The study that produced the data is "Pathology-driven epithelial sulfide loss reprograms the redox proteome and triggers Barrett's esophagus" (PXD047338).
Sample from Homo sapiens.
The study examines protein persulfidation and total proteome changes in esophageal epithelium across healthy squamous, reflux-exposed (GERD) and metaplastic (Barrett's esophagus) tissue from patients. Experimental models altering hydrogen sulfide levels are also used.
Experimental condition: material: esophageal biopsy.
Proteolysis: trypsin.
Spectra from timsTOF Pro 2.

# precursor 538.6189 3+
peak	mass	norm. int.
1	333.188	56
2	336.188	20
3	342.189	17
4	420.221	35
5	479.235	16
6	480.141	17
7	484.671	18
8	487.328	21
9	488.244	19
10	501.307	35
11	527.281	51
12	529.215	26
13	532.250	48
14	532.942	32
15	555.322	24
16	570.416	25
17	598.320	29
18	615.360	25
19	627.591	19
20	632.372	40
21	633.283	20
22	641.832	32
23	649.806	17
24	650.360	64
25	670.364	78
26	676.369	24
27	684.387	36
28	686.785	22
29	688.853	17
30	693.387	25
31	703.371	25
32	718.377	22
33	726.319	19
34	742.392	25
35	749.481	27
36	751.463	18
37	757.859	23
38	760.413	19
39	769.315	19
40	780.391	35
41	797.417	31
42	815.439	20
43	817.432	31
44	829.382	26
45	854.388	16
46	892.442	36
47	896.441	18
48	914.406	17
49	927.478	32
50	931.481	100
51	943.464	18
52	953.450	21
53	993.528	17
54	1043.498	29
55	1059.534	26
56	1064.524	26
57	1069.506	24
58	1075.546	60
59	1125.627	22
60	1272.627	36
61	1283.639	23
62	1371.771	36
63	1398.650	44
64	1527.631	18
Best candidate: KNVNVQNFHISWK (prob. 0.99)
PTMs: none
Molecular formula: C74H112N22O19
Theoretical neutral mass: 1612.8474 Da
Precursor error: -7.8 ppm
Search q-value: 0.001
Protein: Alpha-actinin-4 (ACTN4, O43707)
Observed mass: 1612.835 Da
Termini: one end was not made by the enzyme
What each peak is: y2 333.188, b6++ 342.189, y3 420.221, precursor-NH3+++ 532.942, b5 555.322, y5 670.364, b7-NH3 780.391, b7 797.417, y6 817.432, b8-NH3 927.478, y7 931.481, y8 1059.534, b9-NH3 1064.524, y10 1272.627